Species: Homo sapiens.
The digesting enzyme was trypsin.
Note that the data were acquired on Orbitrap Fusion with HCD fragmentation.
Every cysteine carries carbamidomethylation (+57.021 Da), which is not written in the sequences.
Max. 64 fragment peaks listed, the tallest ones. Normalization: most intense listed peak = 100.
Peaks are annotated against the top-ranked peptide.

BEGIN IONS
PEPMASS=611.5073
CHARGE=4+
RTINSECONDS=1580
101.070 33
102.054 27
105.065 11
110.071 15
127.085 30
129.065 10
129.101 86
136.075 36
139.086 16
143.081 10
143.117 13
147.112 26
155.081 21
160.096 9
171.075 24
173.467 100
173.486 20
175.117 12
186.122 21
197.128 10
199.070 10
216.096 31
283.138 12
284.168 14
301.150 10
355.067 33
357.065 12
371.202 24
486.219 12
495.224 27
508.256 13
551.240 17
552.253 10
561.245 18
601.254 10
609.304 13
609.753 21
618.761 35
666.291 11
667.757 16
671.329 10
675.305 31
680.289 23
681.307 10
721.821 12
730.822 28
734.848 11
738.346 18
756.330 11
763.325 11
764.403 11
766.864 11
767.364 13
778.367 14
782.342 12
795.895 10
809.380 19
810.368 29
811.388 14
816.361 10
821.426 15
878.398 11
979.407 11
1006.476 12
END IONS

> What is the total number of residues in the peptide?
Residue count: 21.

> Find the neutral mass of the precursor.
Neutral mass = 4 × (m/z − 1.00728) = 2442.000 Da.

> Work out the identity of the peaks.
147.112: y1, 284.168: y2, 371.202: y3, 508.256: y4, 609.304: y5, 738.346: y6, 809.380: y7, 667.757: y11²⁺, 186.122: b2, 301.150: b3, 551.240: b5, 680.289: b6, 129.101: y1-H2O, 878.398: y8-H3PO4, 1006.476: y9-H3PO4, 561.245: y10-H3PO4²⁺, 618.761: y11-H3PO4²⁺, 675.305: y12-H3PO4²⁺, 283.138: b3-H2O, 763.325: b7-H2O, 979.407: b9-NH3, 101.070: imm(Q), 102.054: imm(E), 110.071: imm(H), 136.075: imm(Y)

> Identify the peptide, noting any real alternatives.
GKDSYETSQLDDQS[Phospho]AETHSHK, probability 99%

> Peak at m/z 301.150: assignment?
The peak at m/z 301.150 is assigned to b3, which represents the first 3 residues (GKD), charge 1+.

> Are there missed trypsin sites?
n = 1; after K2.

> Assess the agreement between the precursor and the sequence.
Error +1.2 ppm vs. calculated m/z 611.5066.